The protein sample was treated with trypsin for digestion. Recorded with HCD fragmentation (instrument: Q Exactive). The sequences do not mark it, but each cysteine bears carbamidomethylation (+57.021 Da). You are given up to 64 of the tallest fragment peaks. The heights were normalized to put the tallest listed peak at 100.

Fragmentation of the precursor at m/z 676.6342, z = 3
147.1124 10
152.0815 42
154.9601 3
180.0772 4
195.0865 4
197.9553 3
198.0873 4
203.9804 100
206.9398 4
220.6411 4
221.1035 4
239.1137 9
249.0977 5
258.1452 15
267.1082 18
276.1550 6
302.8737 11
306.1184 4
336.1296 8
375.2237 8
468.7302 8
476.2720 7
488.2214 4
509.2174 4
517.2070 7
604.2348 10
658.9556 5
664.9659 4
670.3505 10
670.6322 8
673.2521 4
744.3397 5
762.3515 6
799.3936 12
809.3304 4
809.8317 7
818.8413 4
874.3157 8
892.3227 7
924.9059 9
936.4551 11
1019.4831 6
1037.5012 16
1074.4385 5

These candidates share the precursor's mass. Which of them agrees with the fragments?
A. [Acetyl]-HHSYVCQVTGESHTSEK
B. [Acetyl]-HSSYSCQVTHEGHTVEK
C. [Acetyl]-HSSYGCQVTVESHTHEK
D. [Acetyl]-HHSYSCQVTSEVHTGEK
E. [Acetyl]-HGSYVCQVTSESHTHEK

Choice B, [Acetyl]-HSSYSCQVTHEGHTVEK.

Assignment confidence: 0.85
Peak assignments: y1 = 147.1124; a1 = 152.0815; b1 = 180.0772; GH internal = 195.0865; a2 = 239.1137; b2-18 = 249.0977; y2-18 = 258.1452; b2 = 267.1082; y2 = 276.1550; b3-18 = 336.1296; y3 = 375.2237; y8^2 = 468.7302; y4 = 476.2720; b4 = 517.2070; b5 = 604.2348; y6 = 670.3505; p-18^3 = 670.6322; y7 = 799.3936; b7-18 = 874.3157; b7 = 892.3227; y16^2 = 924.9059; y8 = 936.4551; y9-18 = 1019.4831; y9 = 1037.5012; b9-18 = 1074.4385